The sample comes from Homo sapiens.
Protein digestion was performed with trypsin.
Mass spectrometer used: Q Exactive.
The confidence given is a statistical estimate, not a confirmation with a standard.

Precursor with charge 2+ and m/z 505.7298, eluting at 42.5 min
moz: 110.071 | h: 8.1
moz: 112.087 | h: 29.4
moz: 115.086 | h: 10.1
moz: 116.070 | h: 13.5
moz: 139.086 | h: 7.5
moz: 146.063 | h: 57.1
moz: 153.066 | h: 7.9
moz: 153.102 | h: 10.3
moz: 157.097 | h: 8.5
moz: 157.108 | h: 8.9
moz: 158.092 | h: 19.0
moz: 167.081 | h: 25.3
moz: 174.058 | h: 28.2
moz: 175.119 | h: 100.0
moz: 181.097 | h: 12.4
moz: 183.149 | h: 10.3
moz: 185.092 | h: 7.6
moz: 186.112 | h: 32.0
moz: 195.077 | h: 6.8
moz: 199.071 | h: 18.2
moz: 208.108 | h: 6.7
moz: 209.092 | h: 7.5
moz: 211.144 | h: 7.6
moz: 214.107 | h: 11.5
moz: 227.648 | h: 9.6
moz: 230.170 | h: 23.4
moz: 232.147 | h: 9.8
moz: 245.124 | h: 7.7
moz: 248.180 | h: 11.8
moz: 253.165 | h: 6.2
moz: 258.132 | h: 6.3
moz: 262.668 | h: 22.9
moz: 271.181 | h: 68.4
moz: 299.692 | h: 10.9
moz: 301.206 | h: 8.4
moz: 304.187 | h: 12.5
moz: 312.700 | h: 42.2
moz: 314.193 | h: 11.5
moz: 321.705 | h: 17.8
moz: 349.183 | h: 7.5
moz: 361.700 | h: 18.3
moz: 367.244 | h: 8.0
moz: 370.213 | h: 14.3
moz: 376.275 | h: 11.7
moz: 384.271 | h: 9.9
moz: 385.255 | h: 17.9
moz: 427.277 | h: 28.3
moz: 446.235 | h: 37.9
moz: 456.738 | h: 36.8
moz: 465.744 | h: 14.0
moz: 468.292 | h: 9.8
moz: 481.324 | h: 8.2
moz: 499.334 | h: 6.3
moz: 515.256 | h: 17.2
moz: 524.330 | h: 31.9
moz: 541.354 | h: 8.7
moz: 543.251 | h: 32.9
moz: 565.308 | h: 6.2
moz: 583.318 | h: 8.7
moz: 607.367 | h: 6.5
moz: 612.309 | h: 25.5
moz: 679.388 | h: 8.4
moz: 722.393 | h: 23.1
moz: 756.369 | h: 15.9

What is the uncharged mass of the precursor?
Neutral mass: 1009.445 Da; formula: (m/z − 1.00728) × 2.

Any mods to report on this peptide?
Yes, it carries acetylation on the N-terminus and phosphorylation on T3.

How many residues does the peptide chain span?
Its length is 7 residues.

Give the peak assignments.
m/z 175.119: y(1)+
m/z 271.181: y(4)++
m/z 146.063: a(1)+
m/z 312.700: y(5)-H3PO4++
m/z 456.738: prec-H3PO4++
m/z 524.330: y(4)-NH3+
m/z 112.087: immonium R-NH3
m/z 427.277: y(3)-NH3+
m/z 174.058: b(1)+
m/z 262.668: y(4)-NH3++
m/z 158.092: y(1)-NH3+
m/z 370.213: y(6)-H3PO4++
m/z 314.193: y(2)-NH3+
m/z 183.149: internal-PL-CO
m/z 157.108: y(1)-H2O+
m/z 541.354: y(4)+
m/z 367.244: internal-PLR
m/z 211.144: internal-PL

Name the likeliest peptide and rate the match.
1) [+42.0106]-MDT[+79.9663]PLRR (prob. 98%)

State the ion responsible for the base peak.
At m/z 175.119: y(1)+, corresponding to the last residue (R), charge 1+.

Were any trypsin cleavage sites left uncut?
1 missed: after R6.

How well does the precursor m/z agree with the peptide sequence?
Theory gives m/z 505.7281; the error is then +3.4 ppm.